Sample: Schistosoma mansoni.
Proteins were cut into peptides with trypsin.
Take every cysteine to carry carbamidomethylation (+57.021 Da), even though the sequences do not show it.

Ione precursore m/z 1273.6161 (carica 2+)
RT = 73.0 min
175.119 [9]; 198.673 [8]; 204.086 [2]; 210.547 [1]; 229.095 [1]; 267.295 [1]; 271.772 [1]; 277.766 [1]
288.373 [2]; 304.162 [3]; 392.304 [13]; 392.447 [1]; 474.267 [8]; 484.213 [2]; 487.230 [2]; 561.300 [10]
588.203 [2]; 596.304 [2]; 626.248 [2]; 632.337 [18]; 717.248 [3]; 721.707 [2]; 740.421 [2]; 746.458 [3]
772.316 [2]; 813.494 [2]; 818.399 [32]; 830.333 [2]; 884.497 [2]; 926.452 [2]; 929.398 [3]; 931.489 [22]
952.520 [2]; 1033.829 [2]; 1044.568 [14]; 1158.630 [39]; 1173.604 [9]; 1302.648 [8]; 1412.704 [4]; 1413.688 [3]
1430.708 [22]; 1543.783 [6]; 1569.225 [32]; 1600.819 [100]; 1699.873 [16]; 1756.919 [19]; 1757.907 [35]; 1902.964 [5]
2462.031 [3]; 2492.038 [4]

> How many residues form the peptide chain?
Peptide length = 24 residues.

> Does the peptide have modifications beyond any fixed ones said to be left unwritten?
No modification to report.

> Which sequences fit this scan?
IEDGNNFGVGIQEEILGEASGIER 0.90

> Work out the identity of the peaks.
175.119 y1, 229.095 int(NN), 304.162 y2, 474.267 y4, 561.300 y5, 626.248 b6-NH3, 632.337 y6, 772.316 b7-H2O, 818.399 y8, 830.333 b8-NH3, 929.398 b9-NH3, 931.489 y9, 1044.568 y10, 1173.604 y11, 1302.648 y12, 1412.704 y13-H2O, 1413.688 y13-NH3, 1430.708 y13, 1543.783 y14, 1600.819 y15, 1699.873 y16, 1756.919 y17, 1757.907 y17 M+1